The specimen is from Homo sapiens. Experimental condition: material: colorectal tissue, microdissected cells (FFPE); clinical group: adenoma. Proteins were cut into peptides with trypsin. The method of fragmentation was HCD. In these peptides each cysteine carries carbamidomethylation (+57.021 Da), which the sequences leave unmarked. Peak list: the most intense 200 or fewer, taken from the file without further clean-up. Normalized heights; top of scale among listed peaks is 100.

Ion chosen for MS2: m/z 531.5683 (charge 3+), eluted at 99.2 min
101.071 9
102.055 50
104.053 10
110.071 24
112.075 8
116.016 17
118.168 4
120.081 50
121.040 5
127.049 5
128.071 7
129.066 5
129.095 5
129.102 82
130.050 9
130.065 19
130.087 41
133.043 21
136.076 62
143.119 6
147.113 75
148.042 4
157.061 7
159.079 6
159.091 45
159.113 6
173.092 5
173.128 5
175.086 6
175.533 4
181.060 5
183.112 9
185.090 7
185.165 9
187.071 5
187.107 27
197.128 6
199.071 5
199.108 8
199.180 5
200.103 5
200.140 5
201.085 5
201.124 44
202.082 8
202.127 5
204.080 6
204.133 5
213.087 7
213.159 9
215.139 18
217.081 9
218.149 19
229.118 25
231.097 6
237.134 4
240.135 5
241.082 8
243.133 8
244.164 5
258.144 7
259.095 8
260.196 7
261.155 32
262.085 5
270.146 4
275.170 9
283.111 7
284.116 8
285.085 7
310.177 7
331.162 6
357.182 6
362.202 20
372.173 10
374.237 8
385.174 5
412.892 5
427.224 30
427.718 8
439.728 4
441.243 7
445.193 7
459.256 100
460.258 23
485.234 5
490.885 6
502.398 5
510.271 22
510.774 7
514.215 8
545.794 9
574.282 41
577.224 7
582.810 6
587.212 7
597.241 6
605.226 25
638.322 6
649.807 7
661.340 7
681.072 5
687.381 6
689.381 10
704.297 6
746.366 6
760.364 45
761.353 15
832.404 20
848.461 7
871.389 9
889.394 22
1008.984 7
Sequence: VEDTCVEWDPTGGK (99%)
Calculated monoisotopic mass: 1591.6824 Da
Fragment ions: {"102.055": "Imm-E", "129.102": "y1-18", "130.087": "y1-17", "133.043": "Imm-C(cam)", "147.113": "y1", "159.091": "Imm-W", "173.092": "y4-17^2+", "185.090": "internal DP-28", "187.107": "y2-17", "199.071": "internal DT-18", "199.108": "internal PT", "201.124": "a2", "202.127": "a2 M+1", "204.133": "y2", "213.087": "internal DP", "217.081": "internal DT", "229.118": "b2", "261.155": "y3", "262.085": "internal TC", "362.202": "y4", "372.173": "y7-17^2+", "441.243": "y5-18", "445.193": "b4", "459.256": "y5", "460.258": "y5 M+1", "574.282": "y6", "587.212": "b5-18", "605.226": "b5", "704.297": "b6", "760.364": "y7", "871.389": "y8-18", "889.394": "y8"}